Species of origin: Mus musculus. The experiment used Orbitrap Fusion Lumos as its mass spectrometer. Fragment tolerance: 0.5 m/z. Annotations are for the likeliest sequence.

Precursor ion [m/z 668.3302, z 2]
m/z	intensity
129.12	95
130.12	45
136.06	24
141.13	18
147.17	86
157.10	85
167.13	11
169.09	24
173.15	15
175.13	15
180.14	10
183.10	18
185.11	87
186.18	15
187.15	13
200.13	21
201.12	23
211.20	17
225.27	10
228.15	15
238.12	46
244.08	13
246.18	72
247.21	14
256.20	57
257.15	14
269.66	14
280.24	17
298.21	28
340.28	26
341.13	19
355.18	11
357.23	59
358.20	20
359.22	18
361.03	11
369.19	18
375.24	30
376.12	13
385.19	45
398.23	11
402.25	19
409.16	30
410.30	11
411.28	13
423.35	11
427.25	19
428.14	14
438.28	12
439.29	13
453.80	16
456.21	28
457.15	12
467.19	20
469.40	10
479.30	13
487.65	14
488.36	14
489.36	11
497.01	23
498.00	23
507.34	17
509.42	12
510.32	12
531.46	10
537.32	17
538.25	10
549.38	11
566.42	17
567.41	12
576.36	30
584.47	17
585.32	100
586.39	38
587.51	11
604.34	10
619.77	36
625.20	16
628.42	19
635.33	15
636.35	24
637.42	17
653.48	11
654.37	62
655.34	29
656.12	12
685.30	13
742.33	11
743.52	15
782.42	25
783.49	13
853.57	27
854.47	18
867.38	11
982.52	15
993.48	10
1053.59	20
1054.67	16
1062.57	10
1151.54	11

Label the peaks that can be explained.
y(1) +K = 147.17 | y(2) +V = 246.18 | y(3) +E = 375.24 | y(4) +I = 488.36 | y(5) +P = 585.32 | y(10) = 1151.54 | y(10)²⁺ = 576.36 | b(2) +SP = 185.11 | b(3) +A = 256.20 | b(4) +E = 385.19 | b(5) +A = 456.21 | y(1)-H2O = 129.12 | y(6)-H3PO4 = 654.37 | y(7)-H3PO4 = 782.42 | y(8)-H3PO4 = 853.57 | y(9)-H3PO4 = 982.52 | y(10)-H3PO4 = 1053.59 | b(2)-H2O = 167.13 | b(3)-H2O = 238.12 | b(5)-H2O = 438.28 | a(2) = 157.10 | a(3) or y(2)-H2O = 228.15 | a(4) or y(3)-H2O = 357.23 | precursor-H3PO4²⁺ = 619.77 | b(5)+i = 457.15 | y(5)+i = 586.39 | y(6)-H3PO4+i = 655.34 | y(7)-H3PO4+i = 783.49 | y(8)-H3PO4+i = 854.47 | y(10)-H3PO4+i = 1054.67

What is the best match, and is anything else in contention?
#1 SPAEAKS[Phospho]PIEVK (confidence 99%)

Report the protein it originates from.
Neurofilament heavy polypeptide (Nefh, P19246), residues 757 to 768.

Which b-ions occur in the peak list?
b2, b3, b4 and b5.